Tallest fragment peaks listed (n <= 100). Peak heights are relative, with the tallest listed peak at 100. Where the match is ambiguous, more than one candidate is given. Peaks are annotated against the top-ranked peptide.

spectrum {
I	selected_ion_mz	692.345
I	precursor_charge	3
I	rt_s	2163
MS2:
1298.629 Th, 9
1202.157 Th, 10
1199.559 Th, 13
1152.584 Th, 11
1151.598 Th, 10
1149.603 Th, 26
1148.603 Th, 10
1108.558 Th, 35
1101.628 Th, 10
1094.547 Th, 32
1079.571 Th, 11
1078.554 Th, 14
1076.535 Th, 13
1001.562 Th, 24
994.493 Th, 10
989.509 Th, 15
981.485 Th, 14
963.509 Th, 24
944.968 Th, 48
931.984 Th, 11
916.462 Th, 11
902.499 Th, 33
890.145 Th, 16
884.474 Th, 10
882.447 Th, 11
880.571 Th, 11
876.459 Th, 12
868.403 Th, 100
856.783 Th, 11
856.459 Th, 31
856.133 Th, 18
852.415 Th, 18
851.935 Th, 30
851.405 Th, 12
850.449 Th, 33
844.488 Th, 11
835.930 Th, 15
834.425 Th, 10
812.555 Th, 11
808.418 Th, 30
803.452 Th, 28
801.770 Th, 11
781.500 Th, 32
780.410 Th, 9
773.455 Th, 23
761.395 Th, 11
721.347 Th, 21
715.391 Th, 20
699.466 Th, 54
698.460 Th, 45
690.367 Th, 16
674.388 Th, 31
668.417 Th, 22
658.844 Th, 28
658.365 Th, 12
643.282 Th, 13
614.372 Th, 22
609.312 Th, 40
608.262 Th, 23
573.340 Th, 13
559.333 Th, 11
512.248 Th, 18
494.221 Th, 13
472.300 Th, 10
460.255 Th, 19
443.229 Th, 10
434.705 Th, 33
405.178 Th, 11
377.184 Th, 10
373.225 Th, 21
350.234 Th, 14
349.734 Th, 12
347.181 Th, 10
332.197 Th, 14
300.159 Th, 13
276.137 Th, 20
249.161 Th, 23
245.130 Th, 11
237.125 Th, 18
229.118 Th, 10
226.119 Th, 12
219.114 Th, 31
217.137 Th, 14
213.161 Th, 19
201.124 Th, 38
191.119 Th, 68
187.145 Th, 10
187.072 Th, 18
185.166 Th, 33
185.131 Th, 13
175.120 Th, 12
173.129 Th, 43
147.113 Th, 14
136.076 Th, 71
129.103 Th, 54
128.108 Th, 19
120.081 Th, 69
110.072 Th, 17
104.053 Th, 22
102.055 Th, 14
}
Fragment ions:
512.248  y4
643.282  y5
868.403  y7
434.705  y7²⁺
981.485  y8
1199.559  y10
1298.629  y11
835.930  y14²⁺
219.114  b2
276.137  b3
405.178  b4
876.459  b8
1094.547  b10
1076.535  b10-H2O
191.119  a2
377.184  a4
373.225  internal PFK
494.221  internal PQMH
608.262  internal PQMHN
690.367  internal PFKVSM
721.347  internal PQMHNL
102.055  imm. E
104.053  imm. M
110.072  imm. H
120.081  imm. F
Possible identities:
  AFGEPFKVSMLPQMHNLE (0.99)
Calculated monoisotopic mass: 2074.0016 Da
Matched intensity: 29%
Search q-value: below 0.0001
Source protein: Uracil phosphoribosyltransferase (upp, Q6LZE9)
Location: 214-231
Order not fixed by the main ion series: A1-F2, P5-K7, S9-M10, P12-Q13, H15-E18

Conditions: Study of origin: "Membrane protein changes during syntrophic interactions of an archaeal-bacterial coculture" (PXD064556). The study covers Nitratidesulfovibrio vulgaris str. Hildenborough and Methanococcus maripaludis S2. The sample: material: whole cells; medium: CCMA medium, anaerobic, 37 °C; time: stationary phase. Proteins were cut into peptides with trypsin. How were the spectra acquired? On Orbitrap Exploris 480, using HCD.